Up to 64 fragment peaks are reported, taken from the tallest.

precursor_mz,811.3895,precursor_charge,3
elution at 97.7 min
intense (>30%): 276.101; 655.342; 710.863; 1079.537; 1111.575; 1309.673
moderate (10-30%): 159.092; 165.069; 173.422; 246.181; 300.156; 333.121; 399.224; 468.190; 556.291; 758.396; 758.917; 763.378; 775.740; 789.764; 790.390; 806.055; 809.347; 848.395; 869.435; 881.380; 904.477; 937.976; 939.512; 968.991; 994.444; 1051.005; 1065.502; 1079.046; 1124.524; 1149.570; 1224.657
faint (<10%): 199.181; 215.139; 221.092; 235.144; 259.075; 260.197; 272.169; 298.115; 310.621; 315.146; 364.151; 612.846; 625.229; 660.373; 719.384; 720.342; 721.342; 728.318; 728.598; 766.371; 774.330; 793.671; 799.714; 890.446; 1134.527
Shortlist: {"M[Oxidation]QGYEALWQPGTDHAAIATEVK": "90%"}
Mods: oxidation on M1 | Theoretical neutral mass: 2431.1478 Da | Precursor error: -0.5 ppm | Explained intensity: 42% | Cleavages seen: 8 of 21 | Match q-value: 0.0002 | Observed mass: 2431.147 Da
Peak assignments:
246.181,y2 +VK
939.512,y9
1309.673,y13
655.342,y13++
904.477,y17++
968.991,y18++ +E
1079.046,y20++ +GY
276.101,b2 +M[Oxidation]Q
333.121,b3 +G
625.229,b5 +YE
809.347,b7 +AL
710.863,y14-NH3++
259.075,b2-NH3
1134.527,b21-H2O++
221.092,int. GY
315.146,int. WQ
364.151,int. YEA
159.092,W immonium

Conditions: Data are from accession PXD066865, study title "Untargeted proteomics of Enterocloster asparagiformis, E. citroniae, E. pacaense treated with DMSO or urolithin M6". Digestion was done with trypsin. The peptides were measured on Orbitrap Fusion.